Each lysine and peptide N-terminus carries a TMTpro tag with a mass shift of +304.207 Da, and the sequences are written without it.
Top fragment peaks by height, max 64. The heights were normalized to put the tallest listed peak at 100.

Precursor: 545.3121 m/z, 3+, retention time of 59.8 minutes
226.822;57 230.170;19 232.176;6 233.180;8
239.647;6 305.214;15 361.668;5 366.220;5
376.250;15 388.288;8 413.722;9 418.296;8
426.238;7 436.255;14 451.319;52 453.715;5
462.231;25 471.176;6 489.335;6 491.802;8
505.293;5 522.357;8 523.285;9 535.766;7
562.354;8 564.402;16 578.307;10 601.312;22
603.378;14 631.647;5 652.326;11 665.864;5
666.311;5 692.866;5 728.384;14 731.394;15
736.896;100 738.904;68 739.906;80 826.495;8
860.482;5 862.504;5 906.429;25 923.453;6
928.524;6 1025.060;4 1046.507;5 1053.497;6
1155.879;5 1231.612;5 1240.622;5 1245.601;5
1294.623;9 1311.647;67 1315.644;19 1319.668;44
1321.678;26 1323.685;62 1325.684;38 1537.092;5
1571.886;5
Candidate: MSERDFLK
Chance of being right: 99%
Mods: only the fixed ones; Molecular formula: C60[13C]14H122N14[15N]4O20S; Precursor mass error: -0.6 ppm; Matched intensity: 20%; Precursor neutral mass: 1632.914 Da; Residues the ladder does not order: none
Fragment ions:
y1 451.319
b5^2 462.231
b5-NH3 906.429
y2 564.402
intact tag 305.214
b1 436.255
b3 652.326
b2 523.285
y4 826.495
y5^2 491.802
b6^2 535.766
b5 923.453
b6-NH3 1053.497
b5-NH3^2 453.715

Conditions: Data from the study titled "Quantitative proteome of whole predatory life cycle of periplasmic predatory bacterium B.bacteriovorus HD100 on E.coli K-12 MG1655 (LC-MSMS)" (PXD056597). Origin (species): Bdellovibrio bacteriovorus HD100. Protein digestion was performed with trypsin. For these measurements the instrument was Orbitrap Fusion Lumos.